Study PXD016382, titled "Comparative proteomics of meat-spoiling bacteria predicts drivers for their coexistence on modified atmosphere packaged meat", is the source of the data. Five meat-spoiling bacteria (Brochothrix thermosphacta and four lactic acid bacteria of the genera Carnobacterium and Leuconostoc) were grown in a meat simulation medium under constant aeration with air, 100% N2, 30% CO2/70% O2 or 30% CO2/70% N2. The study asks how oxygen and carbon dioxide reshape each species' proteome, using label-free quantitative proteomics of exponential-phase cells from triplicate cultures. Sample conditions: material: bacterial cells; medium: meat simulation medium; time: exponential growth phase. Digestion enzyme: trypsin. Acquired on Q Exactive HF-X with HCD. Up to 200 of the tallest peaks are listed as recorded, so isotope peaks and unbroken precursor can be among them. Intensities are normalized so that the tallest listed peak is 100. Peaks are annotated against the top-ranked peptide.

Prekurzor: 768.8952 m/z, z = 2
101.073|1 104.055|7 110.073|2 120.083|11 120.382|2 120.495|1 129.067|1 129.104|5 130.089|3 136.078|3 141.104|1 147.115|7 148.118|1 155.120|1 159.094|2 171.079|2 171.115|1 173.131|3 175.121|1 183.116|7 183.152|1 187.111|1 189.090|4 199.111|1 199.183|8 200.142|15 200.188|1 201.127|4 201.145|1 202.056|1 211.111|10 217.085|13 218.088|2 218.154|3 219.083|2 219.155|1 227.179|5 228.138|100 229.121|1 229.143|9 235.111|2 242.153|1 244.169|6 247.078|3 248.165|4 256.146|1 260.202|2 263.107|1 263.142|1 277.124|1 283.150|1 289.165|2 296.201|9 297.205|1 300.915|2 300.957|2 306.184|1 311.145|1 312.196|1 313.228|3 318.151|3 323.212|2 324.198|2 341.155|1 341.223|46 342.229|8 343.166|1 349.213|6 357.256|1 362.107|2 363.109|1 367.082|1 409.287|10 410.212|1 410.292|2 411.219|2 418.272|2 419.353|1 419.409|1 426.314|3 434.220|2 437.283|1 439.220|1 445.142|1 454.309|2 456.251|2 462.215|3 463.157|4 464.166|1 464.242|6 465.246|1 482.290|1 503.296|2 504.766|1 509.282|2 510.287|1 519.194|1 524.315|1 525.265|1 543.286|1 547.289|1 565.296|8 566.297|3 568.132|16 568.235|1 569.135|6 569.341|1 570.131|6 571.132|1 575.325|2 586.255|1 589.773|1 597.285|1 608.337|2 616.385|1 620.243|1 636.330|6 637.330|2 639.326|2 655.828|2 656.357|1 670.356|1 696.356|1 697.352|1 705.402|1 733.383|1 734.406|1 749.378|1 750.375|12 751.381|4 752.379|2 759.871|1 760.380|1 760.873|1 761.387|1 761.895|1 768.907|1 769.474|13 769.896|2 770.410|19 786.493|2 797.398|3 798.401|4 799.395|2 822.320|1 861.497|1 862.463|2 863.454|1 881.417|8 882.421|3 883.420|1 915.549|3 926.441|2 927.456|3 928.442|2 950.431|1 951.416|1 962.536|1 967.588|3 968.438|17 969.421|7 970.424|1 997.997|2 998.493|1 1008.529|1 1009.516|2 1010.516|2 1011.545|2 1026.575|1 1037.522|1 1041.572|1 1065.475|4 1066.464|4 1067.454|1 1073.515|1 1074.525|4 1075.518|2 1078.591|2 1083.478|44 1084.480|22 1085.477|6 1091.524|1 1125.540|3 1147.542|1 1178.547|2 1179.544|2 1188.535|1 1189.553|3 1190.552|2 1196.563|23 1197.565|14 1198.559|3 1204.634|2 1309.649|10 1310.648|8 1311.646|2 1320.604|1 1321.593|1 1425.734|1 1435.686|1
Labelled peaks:
- 147.12: y1
- 248.17: y2
- 349.21: y3
- 464.24: y4
- 565.30: y5
- 636.33: y6
- 750.38: y7
- 881.42: y8
- 1083.48: y10
- 1196.56: y11
- 1309.65: y12
- 228.14: b2
- 341.22: b3
- 454.31: b4
- 569.34: b5
- 129.10: y1-H2O
- 130.09: y1-NH3
- 950.43: y9-H2O
- 951.42: y9-NH3
- 1065.48: y10-H2O
- 1178.55: y11-H2O
- 211.11: b2-NH3
- 323.21: b3-H2O
- 324.20: b3-NH3
- 437.28: b4-NH3
- 200.14: a2
- 313.23: a3
- 426.31: a4
- 189.09: int. TD-CO
- 199.18: int. LL-CO
- 201.13: int. LD-CO
- 217.09: int. TD
- 219.08: int. SM
- 227.18: int. LL
- 229.12: int. LD
- 456.25: int. NLLD
- 104.06: M immonium
- 148.12: y1 iso1
- 200.19: int. LL-CO iso1
- 201.15: a2 iso1
- 218.09: int. TD iso1
- 229.14: b2 iso1
- 342.23: b3 iso1
- 465.25: y4 iso1
- 566.30: y5 iso1
- 637.33: y6 iso1
- 751.38: y7 iso1
- 752.38: y7 iso2
- 882.42: y8 iso1
- 883.42: y8 iso2
- 1084.48: y10 iso1
- 1085.48: y10 iso2
- 1179.54: y11-H2O iso1
- 1197.57: y11 iso1
- 1198.56: y11 iso2
- 1310.65: y12 iso1
- 1311.65: y12 iso2
Rank 1: LNLLDSMNATDTTK
Est. probability: 99%
Elemental formula: C63H109N17O25S; Monoisotopic mass: 1535.7501 Da; Matched intensity: 59%; Bonds covered: 12 of 13; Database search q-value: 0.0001; From protein: Siphovirus Gp157 family protein (CNY62_02580, A0A291BW84); Location: 81-94; Taxon: Brochothrix thermosphacta; Neutral mass: 1535.776 Da; Residues whose order the peaks leave open: L1-N2